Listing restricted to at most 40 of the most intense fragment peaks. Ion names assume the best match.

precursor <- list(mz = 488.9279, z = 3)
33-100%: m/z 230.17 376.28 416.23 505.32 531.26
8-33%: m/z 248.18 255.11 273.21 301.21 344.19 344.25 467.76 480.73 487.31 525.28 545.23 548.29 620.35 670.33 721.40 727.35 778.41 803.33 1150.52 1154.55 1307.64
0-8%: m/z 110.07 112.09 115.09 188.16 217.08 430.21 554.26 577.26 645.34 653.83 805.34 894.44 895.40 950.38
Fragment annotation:
m/z 112.09: Imm-R-NH3
m/z 217.08: internal-TD
m/z 230.17: whole tag
m/z 273.21: a1
m/z 301.21: b1
m/z 344.19: b4 2+
m/z 376.28: y1
m/z 416.23: b2
m/z 430.21: internal-DRGT
m/z 467.76: y6 2+
m/z 480.73: b7 2+
m/z 487.31: y2-H2O
m/z 505.32: y2
m/z 525.28: y7 2+
m/z 531.26: b3
m/z 620.35: y3
m/z 670.33: b4-NH3
m/z 721.40: y4
m/z 727.35: b5-NH3
m/z 778.41: y5
Candidate sequences:
1) (+229.16)-ADDRGTDEK(+229.16) - confident
Modified residues: a TMT 6/10/11-plex tag on the N-terminus and a TMT 6/10/11-plex tag on K9 | Error: -0.2 ppm | Intensity explained: 77% | Backbone bonds with an ion: 8 of 8 | From protein: Cyclin-T1 (CCNT1, O60563) | Position in protein: 269-277 | Observed mass: 1463.762 Da | Residues whose order the peaks leave open: none

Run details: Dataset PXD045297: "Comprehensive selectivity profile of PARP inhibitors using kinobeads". Species: Homo sapiens. Kinobeads competition pull-down with PARP inhibitors (olaparib, talazoparib, niraparib) in a lysate mix of human cell lines and placenta, in a 9-point dose-response with TMT quantification. The aim is to find kinase off-targets of each inhibitor. Sample conditions: material: lysate mix of HEK293, K-562, HepG2 cells and placenta; method: kinobeads pull-down, TMT labelled. The protease used was trypsin.